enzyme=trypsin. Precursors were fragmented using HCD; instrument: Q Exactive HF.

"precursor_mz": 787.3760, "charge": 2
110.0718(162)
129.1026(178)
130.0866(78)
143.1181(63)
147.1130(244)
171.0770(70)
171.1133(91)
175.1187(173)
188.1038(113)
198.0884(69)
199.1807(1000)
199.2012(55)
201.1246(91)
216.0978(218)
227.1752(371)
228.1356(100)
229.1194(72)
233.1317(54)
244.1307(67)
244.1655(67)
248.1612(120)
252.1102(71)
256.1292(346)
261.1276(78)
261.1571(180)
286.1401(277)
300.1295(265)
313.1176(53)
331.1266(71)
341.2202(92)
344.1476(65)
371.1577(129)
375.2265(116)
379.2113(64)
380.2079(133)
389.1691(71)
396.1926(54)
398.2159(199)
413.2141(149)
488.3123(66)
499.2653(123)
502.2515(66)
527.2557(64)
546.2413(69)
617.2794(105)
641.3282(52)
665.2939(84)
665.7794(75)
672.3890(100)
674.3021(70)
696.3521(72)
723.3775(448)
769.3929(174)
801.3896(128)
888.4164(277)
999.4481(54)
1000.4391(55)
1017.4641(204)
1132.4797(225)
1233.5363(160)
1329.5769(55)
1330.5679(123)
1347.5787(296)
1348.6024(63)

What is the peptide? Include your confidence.
LINTDESSNTTHNK
Confidence: 99%

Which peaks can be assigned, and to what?
- immonium H, 110.0718
- y1-H2O, 129.1026
- y1-NH3, 130.0866
- y1, 147.1130
- internal-NT-CO, 188.1038
- internal-NT-H2O, 198.0884
- a2, 199.1807
- internal-NT, 216.0978
- b2, 227.1752
- internal-IN, 228.1356
- y2-NH3, 244.1307
- internal-HN, 252.1102
- y2, 261.1571
- internal-NTD-H2O, 313.1176
- internal-NTD, 331.1266
- b3, 341.2202
- y3-H2O, 380.2079
- y3, 398.2159
- y4, 499.2653
- y11++, 617.2794
- y12-H2O++, 665.2939
- y12-NH3++, 665.7794
- y12++, 674.3021
- y6-H2O, 696.3521
- y7, 801.3896
- y8, 888.4164
- y9-H2O, 999.4481
- y9-NH3, 1000.4391
- y9, 1017.4641
- y10, 1132.4797
- y11, 1233.5363
- y12-H2O, 1329.5769
- y12-NH3, 1330.5679
- y12, 1347.5787

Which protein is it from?
Plant Late Embryo Abundant (LEA) related (lea-1, H2FLL1, Caenorhabditis elegans), residues 75 to 88.